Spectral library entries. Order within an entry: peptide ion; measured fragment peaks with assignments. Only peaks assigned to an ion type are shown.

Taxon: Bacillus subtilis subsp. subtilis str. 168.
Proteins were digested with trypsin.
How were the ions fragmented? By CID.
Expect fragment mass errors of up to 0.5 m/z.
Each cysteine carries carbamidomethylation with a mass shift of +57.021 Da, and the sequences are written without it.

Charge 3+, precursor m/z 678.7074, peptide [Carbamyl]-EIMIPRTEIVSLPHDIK
1) (286.13,115) "b2"
2) (417.18,249) "b3"
3) (530.23,176) "b4"
4) (563.92,69) "b9++"
5) (609.37,471) "y5"
6) (610.37,126) "y5 M+1"
7) (621.60,226) "y16+++"
8) (648.12,80) "b11-H2O++"
9) (657.16,185) "b11++"
10) (753.18,1000) "y13++"
11) (765.46,100) "b6-H2O"
12) (809.68,842) "y14++"
13) (866.05,72) "y15-H2O++"
14) (875.28,925) "y15++"
15) (888.24,432) "b15++"
16) (908.56,152) "y8"
17) (931.82,550) "y16++"
18) (944.93,75) "b16++"
19) (1126.75,108) "b9"
Estimated confidence: very likely, 90%

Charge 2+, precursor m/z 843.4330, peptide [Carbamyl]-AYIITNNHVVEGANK
1) (278.07,225) "b2"
2) (389.25,286) "y4"
3) (391.15,526) "b3"
4) (504.30,195) "b4"
5) (518.32,376) "y5"
6) (592.07,211) "y11++"
7) (617.26,464) "y6"
8) (648.52,296) "y12++"
9) (705.09,582) "y13++"
10) (716.48,149) "y7"
11) (786.43,360) "y14++"
12) (967.61,188) "y9"
13) (970.54,233) "b8"
14) (1069.65,398) "b9"
15) (1081.54,438) "y10"
16) (1082.60,303) "y10 M+1"
17) (1165.56,176) "y11-NH3"
18) (1168.66,525) "b10"
19) (1169.69,339) "b10 M+1"
20) (1182.63,1000) "y11"
21) (1183.63,570) "y11 M+1"
22) (1295.68,370) "y12"
23) (1296.75,371) "y12 M+1"
24) (1297.74,283) "b11"
25) (1425.84,156) "b13"
Estimated confidence: very likely, 85%

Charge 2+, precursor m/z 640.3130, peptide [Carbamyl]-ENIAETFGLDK
1) (262.19,64) "y2"
2) (287.17,162) "b2"
3) (372.13,193) "a3"
4) (375.32,67) "y3"
5) (400.16,529) "b3"
6) (432.27,149) "y4"
7) (471.21,177) "b4"
8) (579.35,191) "y5"
9) (631.39,846) "p-H2O++"
10) (680.41,213) "y6"
11) (701.27,125) "b6"
12) (809.51,394) "y7"
13) (862.54,152) "y8-H2O"
14) (880.49,1000) "y8"
15) (905.40,109) "b8"
16) (1018.63,88) "b9"
17) (1107.72,88) "y10"
Estimated confidence: very likely, 90%

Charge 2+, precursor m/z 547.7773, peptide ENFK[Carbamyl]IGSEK
1) (363.14,80) "y3 or a3"
2) (373.10,86) "b3-H2O"
3) (402.27,49) "y4-H2O"
4) (420.19,1000) "y4"
5) (426.34,64) "y7++"
6) (516.28,46) "y5-NH3"
7) (533.28,551) "y5"
8) (538.67,708) "p-H2O++"
9) (562.30,39) "b4"
10) (657.30,297) "b5-H2O"
11) (687.35,47) "y6-NH3"
12) (714.36,47) "b6-H2O"
13) (851.44,128) "y7"
Estimated confidence: very likely, 90%